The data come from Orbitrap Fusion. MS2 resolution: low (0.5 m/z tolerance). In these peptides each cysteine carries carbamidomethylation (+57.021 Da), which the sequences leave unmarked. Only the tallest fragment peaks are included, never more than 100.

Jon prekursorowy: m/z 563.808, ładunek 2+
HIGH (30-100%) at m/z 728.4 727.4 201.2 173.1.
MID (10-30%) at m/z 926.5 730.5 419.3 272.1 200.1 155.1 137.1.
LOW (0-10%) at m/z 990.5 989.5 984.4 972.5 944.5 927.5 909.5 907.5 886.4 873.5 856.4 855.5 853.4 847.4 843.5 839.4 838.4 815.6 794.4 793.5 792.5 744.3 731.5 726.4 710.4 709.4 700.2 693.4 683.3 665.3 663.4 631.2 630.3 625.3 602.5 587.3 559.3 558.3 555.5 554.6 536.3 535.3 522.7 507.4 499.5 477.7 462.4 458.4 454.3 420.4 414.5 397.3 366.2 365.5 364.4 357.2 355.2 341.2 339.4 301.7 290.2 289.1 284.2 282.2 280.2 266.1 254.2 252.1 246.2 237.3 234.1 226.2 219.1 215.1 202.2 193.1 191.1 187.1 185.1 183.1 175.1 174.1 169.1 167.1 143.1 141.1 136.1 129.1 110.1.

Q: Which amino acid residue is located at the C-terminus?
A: R = arginine.

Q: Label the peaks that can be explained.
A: 185.1 = y1, 357.2 = y3, 458.4 = y4, 559.3 = y5, 630.3 = y6, 727.4 = y7, 364.4 = y7²⁺, 855.5 = y8, 926.5 = y9, 201.2 = b2, 272.1 = b3, 167.1 = y1-H2O, 709.4 = y7-H2O, 838.4 = y8-NH3, 419.3 = y8-H2O²⁺, 909.5 = y9-NH3, 183.1 = b2-H2O, 254.2 = b3-H2O, 853.4 = b9-H2O, 173.1 = a2, 631.2 = y6 iso1, 728.4 = y7 iso1, 839.4 = y8-NH3 iso1, 856.4 = y8 iso1, 927.5 = y9 iso1

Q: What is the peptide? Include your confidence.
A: SLAQPATTTAR(+10.01)
Confidence: 99%
Close rivals: none close

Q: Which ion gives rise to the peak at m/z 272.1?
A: Peak m/z 272.1 -> b3: the first 3 residues (SLA), charge 1+.

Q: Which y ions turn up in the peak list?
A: y1, y3, y4, y5, y6, y7, y8 and y9.

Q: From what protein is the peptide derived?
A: Protein MTSS 2 (MTSS2, Q765P7), residues 309 to 319.

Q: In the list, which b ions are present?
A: b2 and b3.